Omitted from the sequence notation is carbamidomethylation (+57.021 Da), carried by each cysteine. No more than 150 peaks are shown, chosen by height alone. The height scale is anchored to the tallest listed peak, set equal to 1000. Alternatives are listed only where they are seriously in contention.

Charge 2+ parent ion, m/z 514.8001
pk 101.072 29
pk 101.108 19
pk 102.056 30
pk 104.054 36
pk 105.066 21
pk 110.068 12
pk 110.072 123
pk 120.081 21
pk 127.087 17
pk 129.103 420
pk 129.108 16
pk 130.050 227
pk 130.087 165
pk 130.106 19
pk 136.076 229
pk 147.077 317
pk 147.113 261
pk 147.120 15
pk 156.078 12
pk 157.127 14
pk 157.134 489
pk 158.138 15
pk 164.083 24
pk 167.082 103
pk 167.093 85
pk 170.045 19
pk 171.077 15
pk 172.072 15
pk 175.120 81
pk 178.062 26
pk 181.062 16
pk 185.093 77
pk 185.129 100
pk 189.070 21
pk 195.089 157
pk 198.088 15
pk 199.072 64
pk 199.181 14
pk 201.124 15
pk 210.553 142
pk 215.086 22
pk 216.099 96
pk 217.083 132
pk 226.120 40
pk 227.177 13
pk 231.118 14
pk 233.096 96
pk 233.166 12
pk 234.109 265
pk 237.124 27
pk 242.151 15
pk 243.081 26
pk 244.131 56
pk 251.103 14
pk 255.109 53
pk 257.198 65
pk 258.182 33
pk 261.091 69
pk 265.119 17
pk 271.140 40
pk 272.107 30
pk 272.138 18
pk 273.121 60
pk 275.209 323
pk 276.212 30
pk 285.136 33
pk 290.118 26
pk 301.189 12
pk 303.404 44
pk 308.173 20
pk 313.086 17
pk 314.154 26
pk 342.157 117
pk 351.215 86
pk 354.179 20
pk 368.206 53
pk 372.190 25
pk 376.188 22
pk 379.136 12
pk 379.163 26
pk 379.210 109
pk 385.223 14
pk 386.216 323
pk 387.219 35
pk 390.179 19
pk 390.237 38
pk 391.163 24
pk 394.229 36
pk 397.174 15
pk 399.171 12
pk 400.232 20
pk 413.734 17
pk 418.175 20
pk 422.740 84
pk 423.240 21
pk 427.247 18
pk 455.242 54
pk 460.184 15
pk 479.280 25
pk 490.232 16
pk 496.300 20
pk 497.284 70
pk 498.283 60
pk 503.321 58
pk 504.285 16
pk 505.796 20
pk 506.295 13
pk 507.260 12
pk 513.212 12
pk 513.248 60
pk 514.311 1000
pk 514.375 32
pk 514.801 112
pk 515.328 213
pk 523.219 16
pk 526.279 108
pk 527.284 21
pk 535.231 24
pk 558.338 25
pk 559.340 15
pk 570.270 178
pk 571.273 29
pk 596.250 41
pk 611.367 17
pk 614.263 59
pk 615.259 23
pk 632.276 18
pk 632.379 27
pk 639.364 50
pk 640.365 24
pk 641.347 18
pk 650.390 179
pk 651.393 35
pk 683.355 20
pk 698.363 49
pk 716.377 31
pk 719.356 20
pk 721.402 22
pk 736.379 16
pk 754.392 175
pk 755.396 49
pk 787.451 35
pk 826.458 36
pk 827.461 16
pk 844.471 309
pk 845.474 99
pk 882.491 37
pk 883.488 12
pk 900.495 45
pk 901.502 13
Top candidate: AIGHFLDKK
Confidence in the match: very high
Close rivals: none
Modifications: none | Monoisotopic mass: 1027.5815 Da | Precursor mass error: +4.1 ppm | Share of listed intensity explained: 43% | Cleavages seen: 8 of 8 | From protein: NADH dehydrogenase [ubiquinone] 1 beta subcomplex subunit 1 (ND-MNLL, Q9W3N7) | Residues: 20-28 | Species: Drosophila melanogaster | Neutral mass: 1027.586 Da | Termini: one end was not made by the enzyme | Order not shown by the fragments: none
Fragment annotation: imm. K (101.11), imm. H (110.07), imm. F (120.08), y1-H2O (129.10), y1-NH3 (130.09), y1 (147.11), a2 (157.13), a2 iso1 (158.14), b2 (185.13), b3 (242.15), y2-H2O (257.20), y2-NH3 (258.18), y2 (275.21), y2 iso1 (276.21), int(IGH) (308.17), int(GHF) (342.16), a4 (351.22), int(FLD) (376.19), b4 (379.21), y6-H2O^2 (385.22), y3 (390.24), y6^2 (394.23), y7-H2O^2 (413.73), y7^2 (422.74), y7^2 iso1 (423.24), int(IGHF) (455.24), y8^2 (479.28), a5 (498.28), y4 (503.32), int(FLDK) (504.29), prec-H2O^2 (505.80), prec-H2O^2 iso1 (506.30), int(HFLD) (513.25), prec^2 (514.80), b5 (526.28), b5 iso1 (527.28), a6 (611.37), y5-H2O (632.38), b6 (639.36), b6 iso1 (640.37), y5 (650.39), y5 iso1 (651.39), b7-H2O (736.38), b7 (754.39), b7 iso1 (755.40), y6 (787.45), y7-H2O (826.46), y7-H2O iso1 (827.46), y7 (844.47), y7 iso1 (845.47), b8 (882.49), b8 iso1 (883.49)

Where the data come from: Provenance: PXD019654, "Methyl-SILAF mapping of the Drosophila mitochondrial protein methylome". Sample organism: Drosophila melanogaster. Protease: trypsin. Method used for fragmentation: HCD.